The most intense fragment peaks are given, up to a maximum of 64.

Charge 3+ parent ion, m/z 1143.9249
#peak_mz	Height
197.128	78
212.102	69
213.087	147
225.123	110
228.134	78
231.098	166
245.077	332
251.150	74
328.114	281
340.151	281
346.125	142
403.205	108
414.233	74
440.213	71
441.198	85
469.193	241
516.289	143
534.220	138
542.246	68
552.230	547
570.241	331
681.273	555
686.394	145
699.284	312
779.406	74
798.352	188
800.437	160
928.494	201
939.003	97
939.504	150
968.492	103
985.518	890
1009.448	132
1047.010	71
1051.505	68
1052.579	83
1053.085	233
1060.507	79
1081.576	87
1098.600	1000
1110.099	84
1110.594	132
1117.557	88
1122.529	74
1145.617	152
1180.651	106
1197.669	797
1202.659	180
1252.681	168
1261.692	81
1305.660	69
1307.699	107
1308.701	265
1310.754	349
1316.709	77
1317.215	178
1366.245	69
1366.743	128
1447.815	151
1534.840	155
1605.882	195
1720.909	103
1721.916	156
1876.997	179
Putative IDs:
#1 (-17.03)-QLDETEVQTLADKVGVDASHLVLGQNGILNNR | 99%
Monoisotopic mass: 3428.7536 Da; Intensity explained: 89%; Backbone bonds with an ion: 24 of 31; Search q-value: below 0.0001; Source protein: Bifunctional enzyme LpxC/FabZ (lpxC/fabZ, Q8KBX0); Organism: Chlorobaculum tepidum; Precursor neutral mass: 3428.753 Da
Ions assigned: 403.205 is y3; 516.289 is y4; 686.394 is y6; 800.437 is y7; 928.494 is y8; 985.518 is y9; 1098.600 is y10; 1197.669 is y11; 1310.754 is y12; 1447.815 is y13; 1534.840 is y14; 1605.882 is y15; 1720.909 is y16; 1876.997 is y18; 939.003 is y18²⁺; 1052.579 is y20²⁺; 1110.099 is y21²⁺; 1145.617 is y22²⁺; 1252.681 is y24²⁺; 1316.709 is y25²⁺; 1366.245 is y26²⁺; 225.123 is b2; 340.151 is b3; 469.193 is b4; 570.241 is b5; 699.284 is b6; 798.352 is b7; 1060.507 is b20²⁺; 968.492 is y9-NH3; 1081.576 is y10-NH3; 1180.651 is y11-NH3; 1307.699 is y25-H2O²⁺; 552.230 is b5-H2O; 681.273 is b6-H2O; 1009.448 is b9-H2O; 1122.529 is b10-H2O; 1051.505 is b20-H2O²⁺; 197.128 is a2; 441.198 is a4; 542.246 is a5; 213.087 is internal-ET-H2O; 228.134 is internal-VQ; 231.098 is internal-ET; 245.077 is internal-DE; 251.150 is internal-HL; 328.114 is internal-DET-H2O; 346.125 is internal-DET; 414.233 is internal-QTLA; 939.504 is y18²⁺ M+1; 1110.594 is y21²⁺ M+1; 1317.215 is y25²⁺ M+1; 1366.743 is y26²⁺ M+1; 1721.916 is y16 M+1

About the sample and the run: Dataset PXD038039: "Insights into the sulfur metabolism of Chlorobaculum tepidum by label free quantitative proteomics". Taxonomy: Chlorobaculum tepidum TLS. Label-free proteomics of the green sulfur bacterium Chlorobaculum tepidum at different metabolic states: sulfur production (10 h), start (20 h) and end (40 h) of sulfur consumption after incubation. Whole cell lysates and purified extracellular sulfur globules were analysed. Sample conditions: material: whole cell lysate; time: 20 hours post incubation. The proteins were cleaved with trypsin. Precursor fragmentation: HCD.